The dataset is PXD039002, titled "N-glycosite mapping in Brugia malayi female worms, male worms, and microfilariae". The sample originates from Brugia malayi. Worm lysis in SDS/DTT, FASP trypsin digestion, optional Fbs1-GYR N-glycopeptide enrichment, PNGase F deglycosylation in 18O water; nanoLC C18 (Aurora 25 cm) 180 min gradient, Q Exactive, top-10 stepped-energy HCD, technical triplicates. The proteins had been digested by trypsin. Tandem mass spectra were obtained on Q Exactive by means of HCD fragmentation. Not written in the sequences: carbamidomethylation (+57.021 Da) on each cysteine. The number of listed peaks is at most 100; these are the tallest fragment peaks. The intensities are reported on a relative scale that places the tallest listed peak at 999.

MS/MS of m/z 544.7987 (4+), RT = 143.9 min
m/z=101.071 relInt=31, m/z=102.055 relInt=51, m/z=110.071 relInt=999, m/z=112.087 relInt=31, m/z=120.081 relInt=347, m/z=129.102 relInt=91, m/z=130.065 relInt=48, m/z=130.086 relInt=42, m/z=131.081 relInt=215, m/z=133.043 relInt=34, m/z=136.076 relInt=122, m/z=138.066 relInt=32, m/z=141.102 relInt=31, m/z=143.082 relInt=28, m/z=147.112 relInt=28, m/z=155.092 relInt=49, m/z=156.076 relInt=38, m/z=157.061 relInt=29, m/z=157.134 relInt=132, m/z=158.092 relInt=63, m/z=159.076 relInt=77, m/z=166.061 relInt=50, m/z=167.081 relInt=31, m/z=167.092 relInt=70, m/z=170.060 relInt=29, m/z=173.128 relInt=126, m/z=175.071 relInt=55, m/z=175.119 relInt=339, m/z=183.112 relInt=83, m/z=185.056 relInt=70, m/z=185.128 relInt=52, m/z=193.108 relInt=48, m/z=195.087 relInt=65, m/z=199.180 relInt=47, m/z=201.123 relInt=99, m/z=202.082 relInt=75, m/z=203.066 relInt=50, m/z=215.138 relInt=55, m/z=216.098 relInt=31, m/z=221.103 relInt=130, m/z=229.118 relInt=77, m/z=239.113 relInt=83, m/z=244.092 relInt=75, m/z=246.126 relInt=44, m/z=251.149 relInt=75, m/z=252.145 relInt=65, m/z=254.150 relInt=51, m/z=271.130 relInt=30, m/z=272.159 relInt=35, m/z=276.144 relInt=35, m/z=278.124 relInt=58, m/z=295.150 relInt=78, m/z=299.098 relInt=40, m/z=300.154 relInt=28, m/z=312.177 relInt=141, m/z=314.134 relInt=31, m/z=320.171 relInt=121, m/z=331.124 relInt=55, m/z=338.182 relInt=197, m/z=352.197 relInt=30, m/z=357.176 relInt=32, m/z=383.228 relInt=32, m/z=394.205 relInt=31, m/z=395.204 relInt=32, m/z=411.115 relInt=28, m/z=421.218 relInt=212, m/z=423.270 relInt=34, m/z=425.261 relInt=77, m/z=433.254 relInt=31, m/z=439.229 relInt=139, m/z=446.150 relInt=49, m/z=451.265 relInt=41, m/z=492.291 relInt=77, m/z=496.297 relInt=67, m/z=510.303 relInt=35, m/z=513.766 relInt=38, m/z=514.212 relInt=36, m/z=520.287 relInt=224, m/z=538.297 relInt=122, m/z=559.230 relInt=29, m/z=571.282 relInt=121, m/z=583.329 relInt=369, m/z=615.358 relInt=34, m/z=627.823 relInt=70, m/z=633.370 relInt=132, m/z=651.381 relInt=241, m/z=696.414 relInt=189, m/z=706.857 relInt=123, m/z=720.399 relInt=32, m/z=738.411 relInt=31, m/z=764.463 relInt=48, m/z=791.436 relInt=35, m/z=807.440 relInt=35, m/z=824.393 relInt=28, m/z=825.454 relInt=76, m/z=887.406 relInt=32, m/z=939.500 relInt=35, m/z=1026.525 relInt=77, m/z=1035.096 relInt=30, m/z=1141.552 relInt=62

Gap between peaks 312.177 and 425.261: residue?
Gap 113.084: leucine or isoleucine (L/I), residue mass 113.084.

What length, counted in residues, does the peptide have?
The peptide is 20 residues long.

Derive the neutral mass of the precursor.
2175.166 Da, the result of (m/z minus 1.00728) times 4.

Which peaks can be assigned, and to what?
{"175.12": "y1 +R", "312.18": "y2 +H", "425.26": "y3 +I", "496.30": "y4 +A", "583.33": "y5 +S", "696.41": "y6 +L", "825.45": "y7 +E", "939.50": "y8 +N", "1026.53": "y9 +S", "513.77": "y9++", "1141.55": "y10 +D", "571.28": "y10++", "627.82": "y11++ +L", "706.86": "y13++ +SA", "201.12": "b2 +SL", "338.18": "b3 +H", "439.23": "b4 +T", "538.30": "b5 +V", "651.38": "b6 +L", "764.46": "b7 +I", "158.09": "y1-NH3", "295.15": "y2-NH3", "807.44": "y7-H2O", "183.11": "b2-H2O", "320.17": "b3-H2O", "421.22": "b4-H2O", "520.29": "b5-H2O", "633.37": "b6-H2O", "173.13": "a2", "510.30": "a5", "131.08": "int(SA-CO)", "157.13": "int(AL-CO)", "159.08": "int(SA)", "175.07": "int(DS-CO)", "185.06": "int(DS-H2O)", "185.13": "int(AL)", "202.08": "int(SN)", "203.07": "int(DS)", "216.10": "int(NE-CO)", "221.10": "int(HT-H2O)", "229.12": "int(LD)", "239.11": "int(HT)", "244.09": "int(NE)", "251.15": "int(LH)", "254.15": "int(ISA-H2O)", "272.16": "int(ISA)", "300.15": "int(ALD)", "331.12": "int(SNE)", "352.20": "int(LHT)", "357.18": "int(NEL)", "446.15": "int(DSNE)", "451.27": "int(LHTV)", "102.06": "Imm-E", "110.07": "Imm-H", "112.09": "Imm-R-NH3"}

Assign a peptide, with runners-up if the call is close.
SLHTVLISALDSNELSAIHR (99%)

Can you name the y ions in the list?
y1, y2, y3, y4, y5, y6, y7, y8, y9, y10, y11 and y13.

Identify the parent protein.
Dolichyl-diphosphooligosaccharide--protein glycosyltransferase subunit 2 (bma-ostd-1, A0A0H5SK22), residues 36 to 55.